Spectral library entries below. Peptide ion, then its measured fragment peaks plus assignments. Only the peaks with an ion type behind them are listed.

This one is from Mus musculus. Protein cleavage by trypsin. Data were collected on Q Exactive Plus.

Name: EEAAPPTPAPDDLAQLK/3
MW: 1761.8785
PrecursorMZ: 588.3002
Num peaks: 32
129.102 262 y1-H2O
130.086 166 y1-NH3
231.096 159 a2
241.081 208 b2-H2O
259.094 60 b2
260.196 169 y2
278.149 472 int. PPT-H2O
284.122 130 int. APD
296.159 682 int. PPT
312.118 564 b3-H2O
328.113 190 int. PDD
383.154 226 b4-H2O
401.166 160 b4
441.195 114 int. PDDL
450.245 619 y8^2
459.289 159 y4
464.252 242 int. PPTPA
498.216 131 b5
512.234 137 int. PDDLA
572.374 192 y5
575.804 99 y11-H2O^2
640.290 144 int. PDDLAQ
668.326 99 a7
672.859 86 y13-H2O^2
678.308 102 b7-H2O
681.864 157 y13^2
687.403 241 y6
696.317 169 b7
802.426 309 y7
899.481 999 y8
970.513 93 y9
1067.566 286 y10
Assignment confidence: 0.99

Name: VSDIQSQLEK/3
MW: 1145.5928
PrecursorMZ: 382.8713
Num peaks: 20
84.045 668 imm E-H2O
84.081 360 imm K-NH3
86.097 999 imm L/I
101.071 179 imm Q
102.055 113 imm E
129.102 407 y1-H2O
130.086 296 y1-NH3
147.113 578 y1
159.112 66 a2
187.107 78 b2
258.144 251 y2-H2O
276.153 140 y2
284.122 106 b3-H2O
302.134 311 b3
387.223 131 a4
389.239 164 y3
415.218 70 b4
500.272 99 y4-NH3
604.326 133 y5
715.357 78 y6-NH3
Assignment confidence: 0.99

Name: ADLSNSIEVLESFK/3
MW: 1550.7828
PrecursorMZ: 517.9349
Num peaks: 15
120.081 750 imm F
129.102 462 y1-H2O
130.087 166 y1-NH3
147.113 495 y1
159.076 397 a2
187.071 216 b2
294.181 414 y2
381.211 845 y3
510.260 839 y4
570.251 178 b6-H2O
588.258 134 b6
623.338 879 y5
722.408 655 y6
833.432 213 y7-H2O
851.450 999 y7
Assignment confidence: 0.99

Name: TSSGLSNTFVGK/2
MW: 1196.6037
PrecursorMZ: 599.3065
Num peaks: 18
84.081 389 imm K-NH3
86.097 999 imm L/I
120.081 313 imm F
129.102 545 y1-H2O
130.086 141 y1-NH3
147.113 358 y1
161.092 470 a2
171.076 237 b2-H2O
186.123 54 y2-H2O
189.086 312 b2
204.133 366 y2
303.204 189 y3
450.268 99 y4
590.299 142 precursor-H2O^2
665.357 136 y6
752.390 496 y7
922.491 141 y9
1009.531 224 y10
Assignment confidence: 0.99